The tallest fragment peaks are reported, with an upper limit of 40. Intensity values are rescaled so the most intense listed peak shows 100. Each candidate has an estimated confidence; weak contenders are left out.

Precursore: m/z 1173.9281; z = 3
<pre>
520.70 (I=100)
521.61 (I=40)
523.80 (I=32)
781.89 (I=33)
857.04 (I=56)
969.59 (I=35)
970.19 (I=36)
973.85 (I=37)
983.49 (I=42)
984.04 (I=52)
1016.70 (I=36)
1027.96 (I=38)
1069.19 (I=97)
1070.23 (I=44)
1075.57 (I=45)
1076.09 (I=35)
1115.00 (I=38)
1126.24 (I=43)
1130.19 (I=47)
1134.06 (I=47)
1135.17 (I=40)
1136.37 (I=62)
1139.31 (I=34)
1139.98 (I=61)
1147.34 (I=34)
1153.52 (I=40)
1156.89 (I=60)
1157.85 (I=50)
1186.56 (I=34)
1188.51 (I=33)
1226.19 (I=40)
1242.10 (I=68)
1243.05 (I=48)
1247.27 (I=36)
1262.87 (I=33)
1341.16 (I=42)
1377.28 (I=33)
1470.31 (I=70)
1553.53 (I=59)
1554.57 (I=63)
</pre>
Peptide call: (tmt)-QTGDLILVQNLEGPQTLEVDVDMSEYLDR [fairly high, 90%]
Chemical formula: C149[13C]4H248N37[15N]O54S
Calculated mass: 3518.7653 Da
Mass error: -0.8 ppm
Matched intensity: 42%
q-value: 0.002
Organism: Homo sapiens
Observed mass: 3518.762 Da
Stretches of unproven order: Q1-I6, Q9-E12, G13-L17, D20-V21, D22-M23, S24-R29
Ions assigned:
- b8+, 1069.19
- y12+, 1470.31
- y10+, 1242.10
- b12+ isotope, 1554.57
- b12+, 1553.53
- b6+, 857.04
- y17++, 984.04
- y10+ isotope, 1243.05
- b8+ isotope, 1070.23
- y11+, 1341.16
- y21++, 1226.19
- y8+, 1027.96
- b7+, 970.19
- b19++, 1139.31
- y6+, 781.89

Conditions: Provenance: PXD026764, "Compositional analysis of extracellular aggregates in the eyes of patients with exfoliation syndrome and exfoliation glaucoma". Sample source (organism): Homo sapiens. Lens capsule and aqueous humor from cataract surgery patients with exfoliation syndrome or exfoliation glaucoma were compared with cataract controls using TMT proteomics. The aim was to define the composition of exfoliation material and find biomarkers. Experimental condition: material: lens capsule; fraction: 21% acetonitrile elution step. The digest was prepared with trypsin. For these measurements the instrument was Orbitrap Fusion and fragmentation was done by CID. Fragment masses are of low resolution, good to about 0.5 m/z.